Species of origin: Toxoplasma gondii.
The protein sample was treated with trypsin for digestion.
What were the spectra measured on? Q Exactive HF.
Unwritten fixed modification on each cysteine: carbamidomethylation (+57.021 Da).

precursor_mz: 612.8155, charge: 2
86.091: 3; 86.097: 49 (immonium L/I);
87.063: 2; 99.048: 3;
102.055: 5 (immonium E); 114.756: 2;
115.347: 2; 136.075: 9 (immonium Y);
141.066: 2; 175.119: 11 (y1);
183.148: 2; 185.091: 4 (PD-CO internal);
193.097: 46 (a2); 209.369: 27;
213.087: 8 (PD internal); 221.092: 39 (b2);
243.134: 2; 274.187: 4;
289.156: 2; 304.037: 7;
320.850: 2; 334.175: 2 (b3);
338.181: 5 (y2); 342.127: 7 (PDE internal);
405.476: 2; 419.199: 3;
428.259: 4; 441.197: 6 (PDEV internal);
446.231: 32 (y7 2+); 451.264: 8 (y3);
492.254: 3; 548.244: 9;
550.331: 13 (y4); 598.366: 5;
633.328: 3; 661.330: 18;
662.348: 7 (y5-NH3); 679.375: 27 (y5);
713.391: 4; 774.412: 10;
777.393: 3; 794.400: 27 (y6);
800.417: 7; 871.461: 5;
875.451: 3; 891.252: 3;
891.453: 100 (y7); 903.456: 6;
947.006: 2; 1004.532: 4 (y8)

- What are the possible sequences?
  GYLPDEVLYR
Estimated confidence: 99%
Probable co-eluting peptide: RFDEILEASDGIM[Oxidation]VAR, 3+, precursor 613.31. Ions: 419.199 = b3; 492.254 = y4; 548.244 = b4; 661.330 = b5; 774.412 = b6; 777.393 = y7; 903.456 = b7